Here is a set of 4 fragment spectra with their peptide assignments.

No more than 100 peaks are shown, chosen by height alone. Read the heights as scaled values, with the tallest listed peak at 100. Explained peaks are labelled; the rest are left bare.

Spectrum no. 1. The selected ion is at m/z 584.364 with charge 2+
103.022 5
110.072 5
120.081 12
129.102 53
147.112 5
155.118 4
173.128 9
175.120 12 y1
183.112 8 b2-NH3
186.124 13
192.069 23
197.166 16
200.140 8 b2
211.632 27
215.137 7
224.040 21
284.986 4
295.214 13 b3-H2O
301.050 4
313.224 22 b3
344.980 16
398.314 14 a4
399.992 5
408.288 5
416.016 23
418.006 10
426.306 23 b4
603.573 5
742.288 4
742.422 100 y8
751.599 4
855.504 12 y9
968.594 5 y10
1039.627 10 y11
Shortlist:
1) KAIIPAAGLGTR | probable, 90%
Protein's organism: Bacillus subtilis

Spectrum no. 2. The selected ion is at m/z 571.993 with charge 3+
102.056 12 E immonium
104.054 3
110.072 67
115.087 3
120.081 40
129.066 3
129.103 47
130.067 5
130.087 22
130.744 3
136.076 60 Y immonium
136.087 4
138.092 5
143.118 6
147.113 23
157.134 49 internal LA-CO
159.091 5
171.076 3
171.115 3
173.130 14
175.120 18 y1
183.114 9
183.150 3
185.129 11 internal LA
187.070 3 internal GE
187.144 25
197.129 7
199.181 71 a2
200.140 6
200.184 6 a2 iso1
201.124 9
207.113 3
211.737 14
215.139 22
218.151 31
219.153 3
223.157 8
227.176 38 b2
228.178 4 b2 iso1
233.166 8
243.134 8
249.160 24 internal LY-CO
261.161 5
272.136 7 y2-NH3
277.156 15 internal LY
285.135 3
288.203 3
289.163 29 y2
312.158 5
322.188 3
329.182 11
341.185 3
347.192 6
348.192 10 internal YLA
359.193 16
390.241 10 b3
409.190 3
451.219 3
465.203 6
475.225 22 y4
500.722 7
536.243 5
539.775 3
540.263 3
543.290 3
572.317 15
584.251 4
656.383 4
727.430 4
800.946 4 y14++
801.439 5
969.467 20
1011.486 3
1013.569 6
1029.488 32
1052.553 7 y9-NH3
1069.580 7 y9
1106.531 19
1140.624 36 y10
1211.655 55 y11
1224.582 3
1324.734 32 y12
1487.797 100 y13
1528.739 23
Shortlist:
1) ILYLAAPIRLDGENR | confident, 99%
Protein's organism: Bacillus subtilis

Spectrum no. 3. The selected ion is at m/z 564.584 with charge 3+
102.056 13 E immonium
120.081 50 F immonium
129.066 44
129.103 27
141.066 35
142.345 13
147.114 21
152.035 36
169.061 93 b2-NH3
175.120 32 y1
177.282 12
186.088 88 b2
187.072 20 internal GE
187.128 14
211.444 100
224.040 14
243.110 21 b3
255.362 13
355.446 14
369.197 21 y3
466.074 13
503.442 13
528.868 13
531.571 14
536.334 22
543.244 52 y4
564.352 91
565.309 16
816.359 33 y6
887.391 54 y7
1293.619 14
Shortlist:
1) GQGEGQTFAC[+71.0371]VC[+71.0371]GHR | probable, 90%
Protein's organism: Bacillus subtilis

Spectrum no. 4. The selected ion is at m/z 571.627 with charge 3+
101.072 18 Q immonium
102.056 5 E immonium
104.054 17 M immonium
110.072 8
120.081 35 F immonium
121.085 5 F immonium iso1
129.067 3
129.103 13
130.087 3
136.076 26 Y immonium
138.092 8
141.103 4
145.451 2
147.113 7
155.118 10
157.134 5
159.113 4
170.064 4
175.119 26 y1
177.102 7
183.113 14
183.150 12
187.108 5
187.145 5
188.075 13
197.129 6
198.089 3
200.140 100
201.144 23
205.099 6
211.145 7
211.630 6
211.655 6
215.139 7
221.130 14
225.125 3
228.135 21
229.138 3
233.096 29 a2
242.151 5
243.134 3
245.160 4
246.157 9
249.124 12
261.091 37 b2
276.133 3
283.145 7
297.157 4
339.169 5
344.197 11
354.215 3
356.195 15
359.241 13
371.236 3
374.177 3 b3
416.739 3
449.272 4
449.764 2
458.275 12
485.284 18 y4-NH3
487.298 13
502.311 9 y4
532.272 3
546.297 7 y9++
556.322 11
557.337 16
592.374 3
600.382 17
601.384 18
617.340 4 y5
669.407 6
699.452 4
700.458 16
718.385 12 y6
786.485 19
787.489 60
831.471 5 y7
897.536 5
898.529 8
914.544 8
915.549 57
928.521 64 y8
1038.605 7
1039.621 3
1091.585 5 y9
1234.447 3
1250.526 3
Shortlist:
1) MEITFYPLTDAQKR | confident, 99%
Protein's organism: Bacillus subtilis

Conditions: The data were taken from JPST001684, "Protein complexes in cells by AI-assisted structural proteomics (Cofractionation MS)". The specimen is from Bacillus subtilis subsp. subtilis str. 168. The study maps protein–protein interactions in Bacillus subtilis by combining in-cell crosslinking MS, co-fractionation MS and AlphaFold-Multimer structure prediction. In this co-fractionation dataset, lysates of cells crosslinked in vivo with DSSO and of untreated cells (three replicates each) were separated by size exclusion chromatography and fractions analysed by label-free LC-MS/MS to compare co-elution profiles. Digested with trypsin. The peptides were measured on Q Exactive.